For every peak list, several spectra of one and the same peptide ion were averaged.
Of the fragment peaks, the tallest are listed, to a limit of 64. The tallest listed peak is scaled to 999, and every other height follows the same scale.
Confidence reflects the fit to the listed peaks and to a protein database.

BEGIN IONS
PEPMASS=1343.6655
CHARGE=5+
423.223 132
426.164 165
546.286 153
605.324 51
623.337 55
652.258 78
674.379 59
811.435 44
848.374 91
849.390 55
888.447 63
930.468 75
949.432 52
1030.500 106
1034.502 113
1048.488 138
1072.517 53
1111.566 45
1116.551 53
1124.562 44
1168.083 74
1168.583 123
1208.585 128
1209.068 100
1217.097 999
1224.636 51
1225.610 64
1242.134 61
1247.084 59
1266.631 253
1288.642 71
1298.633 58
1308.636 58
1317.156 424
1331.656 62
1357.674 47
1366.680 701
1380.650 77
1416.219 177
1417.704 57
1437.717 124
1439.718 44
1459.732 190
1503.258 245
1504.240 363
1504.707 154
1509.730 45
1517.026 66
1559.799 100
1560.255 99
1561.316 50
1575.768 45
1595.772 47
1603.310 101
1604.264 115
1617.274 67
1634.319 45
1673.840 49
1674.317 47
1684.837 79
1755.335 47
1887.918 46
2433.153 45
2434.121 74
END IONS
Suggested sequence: DYFPEPVTVSWNSGALTSGVHTFPAVLQ[+0.9840]SSGLYSLSSVVTVPSSSLGTQTYIC[+57.0215]NVNHKPSNTK
P(correct): 60%
Alternatives: DYFPEPVTVSWN[+0.9840]SGALTSGVHTFPAVLQSSGLYSLSSVVTVPSSSLGTQTYIC[+57.0215]NVNHKPSNTK (30%)
Peak identities for the first candidate:
mz,ion
423.223,int(PEPV)
426.164,b3
546.286,y5
623.337,int(PEPVTV)
652.258,b5
674.379,y6
811.435,y7
848.374,b7
849.390,b7+i
949.432,b8
1030.500,b9-H2O
1048.488,b9
1072.517,y19-H2O^2
1116.551,y20-NH3^2
1168.583,y21^2
1208.585,y22-NH3^2
1209.068,y22-NH3^2+i
1217.097,y22^2
1247.084,b23^2
1266.631,y23^2
1298.633,y11
1308.636,y24-NH3^2
1317.156,y24^2
1357.674,y25-H2O^2
1366.680,y25^2
1380.650,b26^2
1416.219,y26^2
1459.732,y27^2
1503.258,y28^2
1504.707,b13-H2O
1559.799,y29^2
1603.310,y30^2
1617.274,b31^2
1673.840,b32^2
1674.317,b32^2+i
1684.837,y31^2
1755.335,b33^2
1887.918,y16-NH3
2433.153,y22
2434.121,y22+i

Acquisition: Fragment ions were generated by HCD.